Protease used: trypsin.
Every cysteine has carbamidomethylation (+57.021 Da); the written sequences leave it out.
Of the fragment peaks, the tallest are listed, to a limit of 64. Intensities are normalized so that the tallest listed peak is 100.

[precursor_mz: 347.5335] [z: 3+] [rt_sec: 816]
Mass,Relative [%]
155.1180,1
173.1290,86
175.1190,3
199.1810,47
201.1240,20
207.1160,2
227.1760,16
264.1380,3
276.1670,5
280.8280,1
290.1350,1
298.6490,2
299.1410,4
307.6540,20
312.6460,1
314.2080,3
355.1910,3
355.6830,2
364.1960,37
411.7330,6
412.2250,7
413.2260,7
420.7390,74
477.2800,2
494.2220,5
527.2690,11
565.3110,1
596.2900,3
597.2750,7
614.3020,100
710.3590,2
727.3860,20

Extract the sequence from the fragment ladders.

The precursor sits at m/z 347.5335 with charge 3+, so the neutral mass is 1039.579 Da.

y ladder, starting at 19.018 for water plus a proton, read from the C-terminus:
y1 175.1190: +156.1012 = R
y2 276.1670: +101.0480 = T
y3 413.2260: +137.0590 = H
y4 527.2690: +114.0430 = N
y5 614.3020: +87.0330 = S
y6 727.3860: +113.0840 = L/I
Interval from the last y ion to the full peptide (MH+): 313.20 = an unassigned stretch

With a proton (1.007) as the starting point, the b ladder from the N-terminus reads:
b2 201.1240: +200.1167 = a gap (could be L/I + S, or T + V, in either order)
b3 314.2080: +113.0840 = L/I

So far the sequence reads [200.1167 Da]LLSNHTR, with masses in place of the unread parts. L is written for L/I.

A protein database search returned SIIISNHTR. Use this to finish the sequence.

- SI: calculated 200.116, observed 200.1167
Total: 1039.577 Da calculated, 1039.579 Da from the precursor.

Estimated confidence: 0.99
Peak assignments: y1+ +R at 175.12, y2+ +T at 276.17, y3+ +H at 413.23, y3++ at 207.12, y4+ +N at 527.27, y4++ at 264.14, y5+ +S at 614.30, y5++ at 307.65, y6+ +I at 727.39, y6++ at 364.20, y7++ +I at 420.74, y7+++ at 280.83, y8++ +I at 477.28, b2+ +SI at 201.12, b3+ +I at 314.21, y5-H2O+ at 596.29, y5-NH3+ at 597.28, y5-H2O++ at 298.65, y5-NH3++ at 299.14, y6-NH3+ at 710.36, y6-H2O++ at 355.19, y6-NH3++ at 355.68, y7-H2O++ at 411.73, y7-NH3++ at 412.23, a2+ at 173.13, II-CO internal at 199.18, II internal at 227.18